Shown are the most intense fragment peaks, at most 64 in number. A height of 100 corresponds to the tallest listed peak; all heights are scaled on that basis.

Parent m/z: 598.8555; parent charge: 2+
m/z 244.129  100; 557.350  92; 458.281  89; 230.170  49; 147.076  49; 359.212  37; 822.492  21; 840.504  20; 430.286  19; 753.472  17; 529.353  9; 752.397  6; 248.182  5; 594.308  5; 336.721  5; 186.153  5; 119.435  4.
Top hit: [+229.1629]-EVVPVSIPQ
Estimated confidence: 99%
Modifications: a TMT 6/10/11-plex tag on the N-terminus
Chemical formula: C52[13C]4H94N11[15N]O16
Calculated monoisotopic mass: 1195.7015 Da
Precursor mass error: -4.2 ppm
Share of listed intensity explained: 94%
Backbone bonds with an ion: 7 of 8
Protein: Acetyl-CoA acetyltransferase, mitochondrial (acat1, Q6AZA0)
Protein positions: 227-235
Precursor neutral mass: 1195.696 Da
Stretches of unproven order: P4-V5
Assignments:
m/z 244.129  100 y2; 557.350  92 b3; 458.281  89 b2; 230.170  49 tag ion; 147.076  49 y1; 359.212  37 b1; 822.492  21 b6-H2O; 840.504  20 b6; 430.286  19 a2; 753.472  17 b5; 529.353  9 a3; 752.397  6 unknown; 248.182  5 unknown; 594.308  5 unknown; 336.721  5 unknown; 186.153  5 unknown; 119.435  4 unknown.

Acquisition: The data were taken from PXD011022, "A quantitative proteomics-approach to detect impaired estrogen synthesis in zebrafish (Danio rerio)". Organism(s): Danio rerio. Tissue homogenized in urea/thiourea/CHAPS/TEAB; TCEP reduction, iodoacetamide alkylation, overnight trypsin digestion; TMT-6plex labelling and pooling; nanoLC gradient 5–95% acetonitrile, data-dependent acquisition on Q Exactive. The sample: material: liver; time: 21 days exposure. The enzyme used for digestion was trypsin. Instrument | Q Exactive.